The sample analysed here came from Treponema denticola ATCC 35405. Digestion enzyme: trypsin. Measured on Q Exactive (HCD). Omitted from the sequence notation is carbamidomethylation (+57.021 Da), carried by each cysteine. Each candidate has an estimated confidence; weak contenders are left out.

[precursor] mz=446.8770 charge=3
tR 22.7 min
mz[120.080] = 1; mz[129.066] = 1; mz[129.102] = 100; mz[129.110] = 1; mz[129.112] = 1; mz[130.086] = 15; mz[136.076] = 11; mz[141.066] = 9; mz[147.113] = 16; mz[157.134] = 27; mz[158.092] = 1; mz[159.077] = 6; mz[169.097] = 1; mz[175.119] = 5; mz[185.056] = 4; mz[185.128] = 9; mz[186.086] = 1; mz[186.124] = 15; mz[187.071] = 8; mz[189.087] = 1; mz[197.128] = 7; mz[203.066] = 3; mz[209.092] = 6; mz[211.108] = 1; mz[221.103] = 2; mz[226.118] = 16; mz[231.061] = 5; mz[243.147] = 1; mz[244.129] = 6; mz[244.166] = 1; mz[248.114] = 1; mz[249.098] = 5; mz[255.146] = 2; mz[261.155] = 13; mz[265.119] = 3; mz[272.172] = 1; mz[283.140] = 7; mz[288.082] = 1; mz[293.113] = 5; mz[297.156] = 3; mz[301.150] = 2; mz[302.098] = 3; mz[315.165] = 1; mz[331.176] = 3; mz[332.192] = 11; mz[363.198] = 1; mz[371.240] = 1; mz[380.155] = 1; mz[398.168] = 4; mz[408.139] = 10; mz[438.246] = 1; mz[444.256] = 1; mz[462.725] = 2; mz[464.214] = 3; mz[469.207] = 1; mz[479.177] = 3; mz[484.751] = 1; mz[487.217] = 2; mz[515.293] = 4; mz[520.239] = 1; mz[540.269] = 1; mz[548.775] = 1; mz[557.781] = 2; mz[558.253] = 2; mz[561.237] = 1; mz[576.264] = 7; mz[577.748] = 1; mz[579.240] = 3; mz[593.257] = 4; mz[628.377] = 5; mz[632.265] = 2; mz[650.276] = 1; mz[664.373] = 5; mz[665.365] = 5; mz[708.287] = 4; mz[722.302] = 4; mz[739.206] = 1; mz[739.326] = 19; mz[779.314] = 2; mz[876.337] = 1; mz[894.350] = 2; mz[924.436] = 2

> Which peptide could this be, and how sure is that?
LADDGKYEDANK
How sure: high, 99%

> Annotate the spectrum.
129.102 y1-H2O | 130.086 y1-NH3 | 136.076 imm Y | 147.113 y1 | 157.134 a2 | 185.128 b2 | 243.147 y2-H2O | 244.129 y2-NH3 | 261.155 y2 | 288.082 int. DDG | 301.150 int. DGK | 302.098 int. ADD | 315.165 y3-NH3 | 332.192 y3 | 408.139 int. YED | 462.725 y8(2+) | 464.214 int. DGKY | 479.177 int. YEDA | 520.239 y9(2+) | 558.253 y5-H2O | 576.264 y5 | 577.748 y10(2+) | 722.302 y6-NH3 | 739.326 y6 | 924.436 y8

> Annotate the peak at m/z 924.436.
For m/z 924.436, the assignment is y8: the last 8 residues (GKYEDANK), charge 1+.